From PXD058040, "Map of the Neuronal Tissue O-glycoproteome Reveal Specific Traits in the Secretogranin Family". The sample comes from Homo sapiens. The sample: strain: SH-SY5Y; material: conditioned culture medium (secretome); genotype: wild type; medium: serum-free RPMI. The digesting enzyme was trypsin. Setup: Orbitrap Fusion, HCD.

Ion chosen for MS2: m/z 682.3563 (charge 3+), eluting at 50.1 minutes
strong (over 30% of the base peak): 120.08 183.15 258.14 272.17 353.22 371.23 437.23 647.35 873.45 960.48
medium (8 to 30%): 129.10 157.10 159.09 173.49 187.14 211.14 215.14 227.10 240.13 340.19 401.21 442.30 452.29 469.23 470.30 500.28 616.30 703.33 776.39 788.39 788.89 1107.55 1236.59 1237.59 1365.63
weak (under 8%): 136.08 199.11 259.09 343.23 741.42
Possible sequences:
  GVTLVPIEEFSPEFVEPR [firm, 99%]
PTMs: none
Molecular formula: C95H145N21O29
Error: -2.3 ppm
Matched intensity: 96%
Backbone bonds with an ion: 14 of 17
Observed mass: 2044.047 Da
Identified fragments: 873.45 is y7, 272.17 is y2, 960.48 is y8, 183.15 is int. PI-CO, 647.35 is y5, 353.22 is b4-H2O, 120.08 is imm(F), 437.23 is y7 2+, 371.23 is b4, 258.14 is b3, 469.23 is int. PIEE, 240.13 is b3-H2O, 1365.63 is y11, 129.10 is a2, 340.19 is int. PIE, 1107.55 is y9, 776.39 is y6, 500.28 is y4, 211.14 is int. PI, 470.30 is b5, 215.14 is int. TL, 788.89 is y13 2+ iso1, 1237.59 is y10 iso1, 703.33 is int. PIEEFS, 442.30 is a5, 401.21 is y3, 1236.59 is y10, 227.10 is int. PE, 187.14 is int. TL-CO, 788.39 is y13 2+, 616.30 is int. PIEEF, 452.29 is b5-H2O, 157.10 is b2, 343.23 is a4, 259.09 is int. EE, 199.11 is int. PE-CO